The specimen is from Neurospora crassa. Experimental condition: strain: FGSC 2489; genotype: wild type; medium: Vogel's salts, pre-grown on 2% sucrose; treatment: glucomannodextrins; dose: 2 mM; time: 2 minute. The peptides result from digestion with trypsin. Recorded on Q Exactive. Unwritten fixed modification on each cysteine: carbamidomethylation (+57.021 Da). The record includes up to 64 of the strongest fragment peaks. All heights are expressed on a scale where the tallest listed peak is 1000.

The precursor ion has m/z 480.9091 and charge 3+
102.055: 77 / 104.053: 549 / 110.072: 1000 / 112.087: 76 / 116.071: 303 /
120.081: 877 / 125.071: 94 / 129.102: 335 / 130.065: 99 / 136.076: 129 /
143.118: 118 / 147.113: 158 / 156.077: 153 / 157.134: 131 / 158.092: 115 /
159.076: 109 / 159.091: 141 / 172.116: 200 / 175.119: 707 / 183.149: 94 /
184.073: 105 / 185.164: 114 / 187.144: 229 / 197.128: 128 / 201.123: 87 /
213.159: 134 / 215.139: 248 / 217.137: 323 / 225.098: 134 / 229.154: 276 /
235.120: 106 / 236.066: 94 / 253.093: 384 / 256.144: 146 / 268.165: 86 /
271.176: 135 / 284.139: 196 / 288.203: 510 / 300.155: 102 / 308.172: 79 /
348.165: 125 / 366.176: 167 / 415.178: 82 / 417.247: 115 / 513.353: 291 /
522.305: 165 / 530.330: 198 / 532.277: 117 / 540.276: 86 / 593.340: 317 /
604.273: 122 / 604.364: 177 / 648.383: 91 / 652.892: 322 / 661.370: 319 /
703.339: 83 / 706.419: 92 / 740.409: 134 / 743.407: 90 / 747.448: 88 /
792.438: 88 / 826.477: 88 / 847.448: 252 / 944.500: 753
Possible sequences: {"MLDHPWMLEIR": "99%"}
Modified residues: none; Calculated mass: 1439.7054 Da; Matched intensity: 42%; Bond coverage: 7 of 10; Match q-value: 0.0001; Protein: MAP kinase kinase (mek-1, Q7RYZ6); Organism: Neurospora crassa; Measured neutral mass: 1439.705 Da
Peak annotations: 102.055 is imm(E), 104.053 is imm(M), 110.072 is imm(H), 112.087 is imm(R-NH3), 158.092 is y_1-NH3, 159.091 is imm(W), 175.119 is y_1, 217.137 is a_2, 271.176 is y_2-NH3, 288.203 is y_2, 366.176 is LDH internal, 415.178 is PWM internal, 417.247 is y_3, 530.330 is y_4, 532.277 is y_8-H2O 2+, 661.370 is y_5, 847.448 is y_6, 944.500 is y_7